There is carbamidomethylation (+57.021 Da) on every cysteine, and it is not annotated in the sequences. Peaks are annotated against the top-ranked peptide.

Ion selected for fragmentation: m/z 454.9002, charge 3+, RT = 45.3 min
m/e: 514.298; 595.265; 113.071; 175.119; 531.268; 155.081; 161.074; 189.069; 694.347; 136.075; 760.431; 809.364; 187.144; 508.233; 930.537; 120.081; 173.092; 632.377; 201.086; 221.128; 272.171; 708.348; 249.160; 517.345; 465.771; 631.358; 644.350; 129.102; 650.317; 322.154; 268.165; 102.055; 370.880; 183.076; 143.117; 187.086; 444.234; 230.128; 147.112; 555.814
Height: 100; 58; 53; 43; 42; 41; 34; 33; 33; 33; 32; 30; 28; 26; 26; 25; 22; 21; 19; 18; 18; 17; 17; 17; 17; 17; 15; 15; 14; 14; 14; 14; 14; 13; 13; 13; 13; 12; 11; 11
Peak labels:
175.12  y1 +R
517.35  y4 +TLK
632.38  y5 +D
760.43  y6 +Q
930.54  y8 +GI
465.77  y8++
514.30  y9++ +P
189.07  b2 +GM
161.07  a2
268.17  internal PGI
Candidate peptides:
#1 GMM(+15.99)PGIQDTLKR 95%
Mods: oxidation on M3
Theoretical neutral mass: 1361.6795 Da
Error: -0.6 ppm
Cleavages seen: 7 of 11
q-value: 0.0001

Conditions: Sampled organism(s): Marchantia polymorpha. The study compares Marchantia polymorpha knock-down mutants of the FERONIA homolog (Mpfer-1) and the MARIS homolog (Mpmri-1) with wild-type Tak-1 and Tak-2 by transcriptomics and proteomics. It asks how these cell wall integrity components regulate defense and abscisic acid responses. Recorded for this sample: run type: fraction series; material: thallus with rhizoids; pooled conditions: Tak-1, Tak-2, Mpfer-1, Mpmri-1; extract: strong cation exchange fractionation; fraction: SCX fraction 7. The proteins had been digested by trypsin. MS2 spectra: HCD, acquired on Q Exactive Plus.